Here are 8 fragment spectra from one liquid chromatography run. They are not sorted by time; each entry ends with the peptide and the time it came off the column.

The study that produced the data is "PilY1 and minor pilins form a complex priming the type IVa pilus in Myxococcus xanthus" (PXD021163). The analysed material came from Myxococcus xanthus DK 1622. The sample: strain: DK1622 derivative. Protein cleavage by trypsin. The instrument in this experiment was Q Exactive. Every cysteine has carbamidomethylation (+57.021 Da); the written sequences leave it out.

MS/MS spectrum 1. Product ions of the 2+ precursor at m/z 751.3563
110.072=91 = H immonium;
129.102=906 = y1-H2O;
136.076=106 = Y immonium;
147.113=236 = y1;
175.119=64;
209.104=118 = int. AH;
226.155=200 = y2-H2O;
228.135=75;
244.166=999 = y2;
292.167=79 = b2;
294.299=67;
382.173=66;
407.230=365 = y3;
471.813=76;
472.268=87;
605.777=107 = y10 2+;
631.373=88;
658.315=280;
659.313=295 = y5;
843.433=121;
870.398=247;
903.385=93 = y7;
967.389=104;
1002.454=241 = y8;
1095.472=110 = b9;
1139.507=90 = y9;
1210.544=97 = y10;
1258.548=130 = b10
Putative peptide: YKAHVEDHDYPK
Estimated confidence: very high, 99%
Elution time: 9.9 minutes

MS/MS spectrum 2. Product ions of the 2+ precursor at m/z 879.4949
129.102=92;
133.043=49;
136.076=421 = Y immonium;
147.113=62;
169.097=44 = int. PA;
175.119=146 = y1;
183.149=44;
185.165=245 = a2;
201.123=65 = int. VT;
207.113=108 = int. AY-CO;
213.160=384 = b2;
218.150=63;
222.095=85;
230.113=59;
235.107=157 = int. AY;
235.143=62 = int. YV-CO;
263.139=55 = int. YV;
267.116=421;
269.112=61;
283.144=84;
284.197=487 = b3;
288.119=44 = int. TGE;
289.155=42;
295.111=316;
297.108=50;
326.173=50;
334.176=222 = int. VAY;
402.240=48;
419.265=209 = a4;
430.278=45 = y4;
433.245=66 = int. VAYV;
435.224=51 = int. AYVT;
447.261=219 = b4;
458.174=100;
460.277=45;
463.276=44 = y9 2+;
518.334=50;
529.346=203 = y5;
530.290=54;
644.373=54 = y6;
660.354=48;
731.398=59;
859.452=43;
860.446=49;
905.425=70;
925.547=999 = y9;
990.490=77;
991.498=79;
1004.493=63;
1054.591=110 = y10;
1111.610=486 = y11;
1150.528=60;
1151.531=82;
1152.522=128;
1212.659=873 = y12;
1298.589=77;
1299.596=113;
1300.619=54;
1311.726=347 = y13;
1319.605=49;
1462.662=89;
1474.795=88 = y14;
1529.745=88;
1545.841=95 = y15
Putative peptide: LVAYVTGEPALDVAALR
Estimated confidence: very high, 99%
Likely also present: TQPLDEAVWNDFAPR, charge 2, m/z 879.93; its peaks: 230.11 b2, 905.43 y7, 1004.49 y8, 1319.61 y11, 1529.75 y13
Elution time: 82.8 minutes

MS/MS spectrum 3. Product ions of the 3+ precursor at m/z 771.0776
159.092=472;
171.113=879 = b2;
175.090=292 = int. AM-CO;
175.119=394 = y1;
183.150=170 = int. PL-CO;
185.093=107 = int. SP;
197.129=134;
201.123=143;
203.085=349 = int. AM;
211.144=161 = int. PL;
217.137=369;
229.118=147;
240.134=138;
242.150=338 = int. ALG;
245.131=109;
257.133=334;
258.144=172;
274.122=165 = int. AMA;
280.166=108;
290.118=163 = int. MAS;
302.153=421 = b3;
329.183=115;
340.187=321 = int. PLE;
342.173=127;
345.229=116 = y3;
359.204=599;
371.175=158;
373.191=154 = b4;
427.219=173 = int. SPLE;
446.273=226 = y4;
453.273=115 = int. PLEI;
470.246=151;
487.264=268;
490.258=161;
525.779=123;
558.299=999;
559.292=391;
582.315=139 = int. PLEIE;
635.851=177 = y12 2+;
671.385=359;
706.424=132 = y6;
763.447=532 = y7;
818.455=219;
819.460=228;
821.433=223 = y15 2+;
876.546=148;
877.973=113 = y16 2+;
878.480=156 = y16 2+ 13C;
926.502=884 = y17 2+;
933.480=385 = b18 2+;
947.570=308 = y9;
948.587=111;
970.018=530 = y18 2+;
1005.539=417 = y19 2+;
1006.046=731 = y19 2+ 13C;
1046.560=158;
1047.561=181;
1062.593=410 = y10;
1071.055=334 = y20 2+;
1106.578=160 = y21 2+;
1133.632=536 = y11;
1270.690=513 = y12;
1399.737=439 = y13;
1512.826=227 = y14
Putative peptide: VAMASPLEIEHADALGFITGLR
Estimated confidence: very high, 99%
Elution time: 102.3 minutes

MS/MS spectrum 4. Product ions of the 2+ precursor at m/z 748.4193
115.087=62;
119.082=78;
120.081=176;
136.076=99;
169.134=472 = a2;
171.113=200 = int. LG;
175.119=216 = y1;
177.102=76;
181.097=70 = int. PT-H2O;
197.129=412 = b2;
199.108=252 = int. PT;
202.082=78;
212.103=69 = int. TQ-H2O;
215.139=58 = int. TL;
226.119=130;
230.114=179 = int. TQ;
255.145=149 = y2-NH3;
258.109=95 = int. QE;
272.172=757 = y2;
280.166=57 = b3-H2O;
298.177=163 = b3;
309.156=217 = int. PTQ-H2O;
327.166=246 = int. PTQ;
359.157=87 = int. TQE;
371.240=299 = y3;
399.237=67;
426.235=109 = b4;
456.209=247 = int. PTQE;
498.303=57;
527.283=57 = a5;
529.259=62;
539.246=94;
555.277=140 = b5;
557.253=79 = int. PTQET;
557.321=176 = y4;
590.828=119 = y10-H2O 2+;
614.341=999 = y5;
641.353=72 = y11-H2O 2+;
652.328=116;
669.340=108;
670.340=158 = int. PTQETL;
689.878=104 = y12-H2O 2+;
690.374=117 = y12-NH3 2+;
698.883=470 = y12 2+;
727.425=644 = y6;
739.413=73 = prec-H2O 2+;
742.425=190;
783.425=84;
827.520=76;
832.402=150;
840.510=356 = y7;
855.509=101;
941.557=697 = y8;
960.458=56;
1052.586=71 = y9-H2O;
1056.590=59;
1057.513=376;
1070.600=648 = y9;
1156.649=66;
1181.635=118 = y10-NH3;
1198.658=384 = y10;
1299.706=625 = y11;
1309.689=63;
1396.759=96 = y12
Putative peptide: VPTQETLLGWVPR
Estimated confidence: very high, 99%
Likely also present: ELRVPFISNQPQYSMLYR, charge 3, m/z 747.72; its peaks: 399.24 b3, 498.30 b4, 669.34 y5, 742.43 b6, 832.40 y6, 855.51 b7, 960.46 y7, 1056.59 b9, 1057.51 y8
Elution time: 84.9 minutes

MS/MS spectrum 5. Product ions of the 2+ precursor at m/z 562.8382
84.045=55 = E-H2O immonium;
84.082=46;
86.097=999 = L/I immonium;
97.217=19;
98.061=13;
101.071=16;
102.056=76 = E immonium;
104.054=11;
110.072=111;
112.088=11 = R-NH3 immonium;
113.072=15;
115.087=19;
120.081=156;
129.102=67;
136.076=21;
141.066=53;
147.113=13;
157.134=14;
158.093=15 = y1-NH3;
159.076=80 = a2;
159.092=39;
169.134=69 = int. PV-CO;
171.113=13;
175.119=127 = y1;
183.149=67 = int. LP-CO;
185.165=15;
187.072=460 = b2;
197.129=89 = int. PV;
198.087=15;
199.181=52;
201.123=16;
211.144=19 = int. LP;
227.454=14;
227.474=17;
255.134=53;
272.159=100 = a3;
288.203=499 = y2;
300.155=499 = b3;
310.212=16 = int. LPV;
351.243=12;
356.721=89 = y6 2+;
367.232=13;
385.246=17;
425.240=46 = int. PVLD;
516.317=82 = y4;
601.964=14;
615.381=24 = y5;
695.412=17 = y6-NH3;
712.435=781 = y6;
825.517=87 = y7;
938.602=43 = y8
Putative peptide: GELLPVLDLR
Estimated confidence: very high, 99%
Elution time: 86.9 minutes

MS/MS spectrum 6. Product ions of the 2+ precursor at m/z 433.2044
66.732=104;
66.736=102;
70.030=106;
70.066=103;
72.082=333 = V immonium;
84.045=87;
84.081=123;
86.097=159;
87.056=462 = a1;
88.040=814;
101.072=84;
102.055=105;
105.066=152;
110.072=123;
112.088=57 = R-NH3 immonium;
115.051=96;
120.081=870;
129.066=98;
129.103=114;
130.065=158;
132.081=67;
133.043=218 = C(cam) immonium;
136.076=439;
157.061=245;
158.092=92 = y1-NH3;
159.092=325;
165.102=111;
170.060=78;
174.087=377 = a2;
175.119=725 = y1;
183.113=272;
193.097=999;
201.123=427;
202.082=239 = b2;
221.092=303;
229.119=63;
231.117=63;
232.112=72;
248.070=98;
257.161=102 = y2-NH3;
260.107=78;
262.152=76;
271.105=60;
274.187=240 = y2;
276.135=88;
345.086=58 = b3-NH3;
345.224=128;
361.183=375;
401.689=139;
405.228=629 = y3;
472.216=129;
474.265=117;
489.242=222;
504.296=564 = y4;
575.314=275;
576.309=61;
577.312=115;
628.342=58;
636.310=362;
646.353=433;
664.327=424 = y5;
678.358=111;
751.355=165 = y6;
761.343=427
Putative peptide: NSCVMVR
Estimated confidence: very high, 99%
Likely also present: GYATEAVR, charge 2, m/z 433.72; its peaks: 221.09 b2, 345.22 y3, 474.27 y4, 575.31 y5, 646.35 y6
Elution time: 14.6 minutes

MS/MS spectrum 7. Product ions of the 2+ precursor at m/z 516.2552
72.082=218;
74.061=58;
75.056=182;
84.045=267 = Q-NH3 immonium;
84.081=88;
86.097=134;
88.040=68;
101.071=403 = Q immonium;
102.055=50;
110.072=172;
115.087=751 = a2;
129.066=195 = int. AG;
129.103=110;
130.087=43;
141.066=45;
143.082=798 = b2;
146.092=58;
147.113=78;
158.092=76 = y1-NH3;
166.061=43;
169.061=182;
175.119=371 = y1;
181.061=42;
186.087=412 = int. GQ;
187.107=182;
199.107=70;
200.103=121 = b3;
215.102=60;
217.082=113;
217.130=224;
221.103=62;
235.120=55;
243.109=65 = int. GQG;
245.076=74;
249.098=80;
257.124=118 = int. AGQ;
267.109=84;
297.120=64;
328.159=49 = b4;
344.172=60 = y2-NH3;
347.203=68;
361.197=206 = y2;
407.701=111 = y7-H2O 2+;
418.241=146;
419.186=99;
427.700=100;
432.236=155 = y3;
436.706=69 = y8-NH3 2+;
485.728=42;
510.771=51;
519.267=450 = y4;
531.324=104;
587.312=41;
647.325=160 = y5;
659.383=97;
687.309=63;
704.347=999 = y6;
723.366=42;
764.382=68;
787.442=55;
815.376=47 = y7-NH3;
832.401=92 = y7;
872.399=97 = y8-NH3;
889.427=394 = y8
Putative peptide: AAGQGQSAWR
Estimated confidence: very high, 99%
Elution time: 13.3 minutes

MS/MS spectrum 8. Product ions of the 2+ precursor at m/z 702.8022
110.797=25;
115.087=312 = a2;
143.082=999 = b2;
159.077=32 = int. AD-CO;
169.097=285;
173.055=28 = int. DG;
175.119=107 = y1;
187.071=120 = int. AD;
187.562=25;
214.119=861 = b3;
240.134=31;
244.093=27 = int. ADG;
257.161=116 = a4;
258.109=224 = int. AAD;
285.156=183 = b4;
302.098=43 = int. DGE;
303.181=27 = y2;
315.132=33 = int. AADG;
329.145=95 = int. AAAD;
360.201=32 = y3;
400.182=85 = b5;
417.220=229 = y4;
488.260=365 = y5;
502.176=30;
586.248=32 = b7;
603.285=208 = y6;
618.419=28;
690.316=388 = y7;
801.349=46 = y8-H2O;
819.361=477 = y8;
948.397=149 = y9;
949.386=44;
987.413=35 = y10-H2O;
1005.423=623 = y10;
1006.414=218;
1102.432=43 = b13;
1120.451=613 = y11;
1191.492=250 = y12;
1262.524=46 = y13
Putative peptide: AAAADGEESDAGGQR
Estimated confidence: very high, 99%
Elution time: 6.0 minutes